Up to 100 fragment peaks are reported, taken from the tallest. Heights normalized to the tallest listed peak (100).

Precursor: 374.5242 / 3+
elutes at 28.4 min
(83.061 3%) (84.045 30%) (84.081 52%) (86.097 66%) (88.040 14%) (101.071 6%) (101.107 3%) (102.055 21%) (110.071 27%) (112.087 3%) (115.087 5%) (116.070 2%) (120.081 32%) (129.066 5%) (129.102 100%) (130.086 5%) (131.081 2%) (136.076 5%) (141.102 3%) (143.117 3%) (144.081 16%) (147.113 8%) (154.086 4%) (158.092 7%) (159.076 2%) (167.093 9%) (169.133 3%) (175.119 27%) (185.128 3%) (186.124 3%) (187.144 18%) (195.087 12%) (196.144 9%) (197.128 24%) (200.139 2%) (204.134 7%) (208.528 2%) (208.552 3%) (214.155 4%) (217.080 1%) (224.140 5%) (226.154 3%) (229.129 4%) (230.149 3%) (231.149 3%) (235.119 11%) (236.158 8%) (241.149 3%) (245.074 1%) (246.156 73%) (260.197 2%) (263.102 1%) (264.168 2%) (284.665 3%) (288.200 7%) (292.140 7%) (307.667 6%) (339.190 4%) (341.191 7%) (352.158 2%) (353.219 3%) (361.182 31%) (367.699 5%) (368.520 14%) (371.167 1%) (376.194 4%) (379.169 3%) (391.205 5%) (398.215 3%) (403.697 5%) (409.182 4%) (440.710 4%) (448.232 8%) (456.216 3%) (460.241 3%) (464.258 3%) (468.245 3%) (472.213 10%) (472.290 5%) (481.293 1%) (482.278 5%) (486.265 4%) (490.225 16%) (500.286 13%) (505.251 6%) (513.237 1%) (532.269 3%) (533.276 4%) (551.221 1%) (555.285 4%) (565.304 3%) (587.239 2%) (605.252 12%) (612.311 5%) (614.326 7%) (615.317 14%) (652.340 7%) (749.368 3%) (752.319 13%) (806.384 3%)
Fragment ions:
175.12 y1
246.16 y2
361.18 y3
490.23 y4
605.25 y5
752.32 y6
440.71 y7^2
158.09 y1-NH3
229.13 y2-NH3
472.21 y4-H2O
587.24 y5-H2O
224.14 b2-H2O
353.22 b3-NH3
500.29 b4-NH3
614.33 b5-H2O
615.32 b5-NH3
307.67 b5-H2O^2
101.07 a1
214.16 a2
368.52 precursor-H2O^3
84.05 Imm-E-H2O
84.08 Imm-K-NH3
86.10 Imm-L/I
88.04 Imm-D
101.11 Imm-K
102.06 Imm-E
112.09 Imm-R-NH3
120.08 Imm-F
Interpretation: QIKFDEDAR - confident, 99%
Modifications: none | Mass error: -0.5 ppm | Explained intensity: 52% | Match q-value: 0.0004 | From protein: Chaperonin GroEL (groEL, A0A9R0U687) | Residues: 4-12 | Taxon: Amycolatopsis mediterranei

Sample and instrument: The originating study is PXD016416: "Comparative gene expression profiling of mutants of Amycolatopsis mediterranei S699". Sample from Amycolatopsis mediterranei S699. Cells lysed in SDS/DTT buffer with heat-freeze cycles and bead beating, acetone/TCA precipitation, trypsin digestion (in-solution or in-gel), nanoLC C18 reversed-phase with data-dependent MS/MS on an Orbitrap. Conditions of this sample: material: cells. The proteins had been digested by trypsin. Acquisition instrument: Q Exactive.